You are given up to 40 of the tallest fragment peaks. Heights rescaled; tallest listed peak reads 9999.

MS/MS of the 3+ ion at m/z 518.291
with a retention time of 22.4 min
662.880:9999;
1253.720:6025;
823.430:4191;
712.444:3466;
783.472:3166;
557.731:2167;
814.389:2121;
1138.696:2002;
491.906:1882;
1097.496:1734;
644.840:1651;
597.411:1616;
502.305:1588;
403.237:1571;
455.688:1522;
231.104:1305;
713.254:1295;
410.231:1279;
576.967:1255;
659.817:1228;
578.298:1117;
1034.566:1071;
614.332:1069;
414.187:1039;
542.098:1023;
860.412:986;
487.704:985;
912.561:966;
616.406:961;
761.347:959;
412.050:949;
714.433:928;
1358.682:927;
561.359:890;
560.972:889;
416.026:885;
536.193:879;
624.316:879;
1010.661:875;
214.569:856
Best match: EVADQVKAPLVLRD [almost certain, 99%]
Mods: none
Explained intensity: 47%
Taxon: Sus scrofa
Neutral mass: 1551.851 Da
Residues the ladder does not order: E1-V2, Q5-K7, P9-L10, L12-D14
Identified fragments:
* 403.237 = y3+
* 502.305 = y4+
* 712.444 = y6+
* 783.472 = y7+
* 1138.696 = y10+
* 1253.720 = y11+
* 662.880 = y12++
* 823.430 = b8-H2O+
* 1034.566 = b10-NH3+

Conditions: Organism: Sus scrofa domesticus. Blinded re-analysis of 12 day-1 wound fluid samples from minipig partial thickness wounds that were infected with Staphylococcus aureus, Pseudomonas aeruginosa, or left uninfected (4 per group), to test whether the peptide extraction and LC-MS/MS peptidomics workflow is reproducible. Sample order was randomized and the key kept secret. Sample details: material: wound fluid from dressing; time: 24 hours post infection (day 1); extract: endogenous peptides (30 kDa filtrate). The digestion used trypsin. MS instrument: timsTOF HT.